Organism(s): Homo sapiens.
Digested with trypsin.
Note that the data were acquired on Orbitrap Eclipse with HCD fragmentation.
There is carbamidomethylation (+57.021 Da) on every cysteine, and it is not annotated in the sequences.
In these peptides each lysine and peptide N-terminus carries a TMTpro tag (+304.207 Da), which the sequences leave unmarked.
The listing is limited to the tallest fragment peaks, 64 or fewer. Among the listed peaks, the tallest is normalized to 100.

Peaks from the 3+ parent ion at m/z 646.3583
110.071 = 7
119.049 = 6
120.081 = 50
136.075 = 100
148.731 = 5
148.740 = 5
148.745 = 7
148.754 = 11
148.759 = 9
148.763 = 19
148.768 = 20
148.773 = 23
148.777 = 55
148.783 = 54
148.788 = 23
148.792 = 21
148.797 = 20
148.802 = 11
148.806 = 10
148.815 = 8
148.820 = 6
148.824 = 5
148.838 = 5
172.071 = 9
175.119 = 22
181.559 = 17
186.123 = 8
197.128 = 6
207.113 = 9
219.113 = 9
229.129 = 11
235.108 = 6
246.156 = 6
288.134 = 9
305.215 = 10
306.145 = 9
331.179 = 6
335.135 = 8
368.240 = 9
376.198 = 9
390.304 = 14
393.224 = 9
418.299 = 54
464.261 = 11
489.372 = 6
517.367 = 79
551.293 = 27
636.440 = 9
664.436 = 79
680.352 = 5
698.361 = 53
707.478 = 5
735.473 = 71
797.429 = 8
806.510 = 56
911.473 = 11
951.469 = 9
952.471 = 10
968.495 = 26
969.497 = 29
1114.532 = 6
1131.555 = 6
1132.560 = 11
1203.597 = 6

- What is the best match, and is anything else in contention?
    LVFAAYGNVFSAFAR: 99%

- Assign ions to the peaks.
  y1: 175.119
y2: 246.156
y3: 393.224
y4: 464.261
y5: 551.293
y6: 698.361
y7: 797.429
y8: 911.473
y9: 968.495
y10: 1131.555
b1: 418.299
b2: 517.367
b3: 664.436
b4: 735.473
b5: 806.510
y2-NH3: 229.129
y3-NH3: 376.198
y6-H2O: 680.352
y9-NH3: 951.469
y10-NH3: 1114.532
a1: 390.304
a2: 489.372
a3: 636.440
a4: 707.478
GN internal: 172.071
AY-CO internal: 207.113
FA internal: 219.113
AY internal: 235.108
AAY internal: 306.145
YGN internal: 335.135
immonium F: 120.081
immonium Y: 136.075
intact tag: 305.215
y9-NH3 M+1: 952.471
y9 M+1: 969.497

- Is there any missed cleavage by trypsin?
  No missed sites.

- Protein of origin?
  WD repeat-containing protein 36 (WDR36, Q8NI36), residues 80 to 94.

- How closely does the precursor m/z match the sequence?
  By calculation the m/z is 646.3583, which means an error of 0.0 ppm.

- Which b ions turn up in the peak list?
  b1, b2, b3, b4 and b5.